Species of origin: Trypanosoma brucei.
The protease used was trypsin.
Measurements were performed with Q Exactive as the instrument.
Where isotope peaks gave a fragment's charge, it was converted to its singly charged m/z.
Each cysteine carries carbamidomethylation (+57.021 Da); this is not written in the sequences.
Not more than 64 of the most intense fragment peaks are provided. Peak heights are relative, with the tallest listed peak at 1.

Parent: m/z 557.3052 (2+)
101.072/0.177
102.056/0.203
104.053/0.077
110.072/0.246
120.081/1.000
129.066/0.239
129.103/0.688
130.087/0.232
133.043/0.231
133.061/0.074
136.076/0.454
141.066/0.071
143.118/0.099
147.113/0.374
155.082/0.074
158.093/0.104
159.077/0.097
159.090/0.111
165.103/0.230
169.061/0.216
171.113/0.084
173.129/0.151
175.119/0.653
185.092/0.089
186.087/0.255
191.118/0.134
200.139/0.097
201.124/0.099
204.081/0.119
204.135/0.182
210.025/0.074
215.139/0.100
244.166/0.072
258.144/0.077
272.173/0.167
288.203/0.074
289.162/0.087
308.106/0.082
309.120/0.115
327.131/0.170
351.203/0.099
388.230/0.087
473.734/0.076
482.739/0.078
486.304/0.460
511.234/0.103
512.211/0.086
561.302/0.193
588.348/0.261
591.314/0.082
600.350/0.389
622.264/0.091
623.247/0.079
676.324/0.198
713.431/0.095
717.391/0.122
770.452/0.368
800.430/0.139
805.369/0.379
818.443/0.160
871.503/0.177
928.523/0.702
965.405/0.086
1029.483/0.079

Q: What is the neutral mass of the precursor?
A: Mass (neutral) 1112.596 Da, computed as (m/z − 1.00728) × 2.

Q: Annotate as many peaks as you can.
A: y1 175.119 | y2 288.203 | y4 486.304 | y5 600.350 | y6 713.431 | y7 770.452 | y8 871.503 | y9 928.523 | b2 186.087 | b2-NH3 169.061 | b4-NH3 327.131 | a2 158.093 | imm Q 101.072

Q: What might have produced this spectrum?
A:
* GQGTGLNPTLR - near certain, 99%

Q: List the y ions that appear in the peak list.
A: y1, y2, y4, y5, y6, y7, y8 and y9.